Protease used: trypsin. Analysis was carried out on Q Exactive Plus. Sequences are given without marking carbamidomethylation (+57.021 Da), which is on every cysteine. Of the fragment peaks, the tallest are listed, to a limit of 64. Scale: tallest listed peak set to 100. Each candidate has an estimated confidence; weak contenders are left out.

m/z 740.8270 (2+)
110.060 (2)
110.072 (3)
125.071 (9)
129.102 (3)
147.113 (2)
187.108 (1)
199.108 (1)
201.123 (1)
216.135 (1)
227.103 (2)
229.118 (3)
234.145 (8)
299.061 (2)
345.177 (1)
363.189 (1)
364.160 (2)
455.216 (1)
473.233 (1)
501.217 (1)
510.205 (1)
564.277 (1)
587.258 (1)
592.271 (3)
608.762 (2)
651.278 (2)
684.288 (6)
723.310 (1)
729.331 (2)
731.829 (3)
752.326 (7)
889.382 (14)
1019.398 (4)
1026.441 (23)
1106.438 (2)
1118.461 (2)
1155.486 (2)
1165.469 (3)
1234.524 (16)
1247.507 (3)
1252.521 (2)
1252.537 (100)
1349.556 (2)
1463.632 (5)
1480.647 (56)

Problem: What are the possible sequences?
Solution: IDPEHHTCQESK (prob. 0.99)

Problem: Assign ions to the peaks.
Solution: 110.072 (imm(H)), 129.102 (y1-H2O), 147.113 (y1), 199.108 (internal-PE-CO), 201.123 (a2), 216.135 (y2-H2O), 227.103 (internal-PE), 229.118 (b2), 234.145 (y2), 345.177 (y3-H2O), 363.189 (y3), 364.160 (internal-PEH), 455.216 (b4), 473.233 (y4-H2O), 501.217 (internal-PEHH), 564.277 (a5), 592.271 (b5), 651.278 (y5), 684.288 (y11^2), 729.331 (b6), 731.829 (precursor-H2O^2), 752.326 (y6), 889.382 (y7), 1026.441 (y8), 1118.461 (b9), 1155.486 (y9), 1234.524 (y10-H2O), 1247.507 (b10), 1252.537 (y10), 1349.556 (y11-H2O), 1480.647 (precursor)

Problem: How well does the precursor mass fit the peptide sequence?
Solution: The calculated m/z is 740.8279, so the error is -1.2 ppm.

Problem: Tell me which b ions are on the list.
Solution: b2, b4, b5, b6, b9 and b10.

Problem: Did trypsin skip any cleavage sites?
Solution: No missed sites.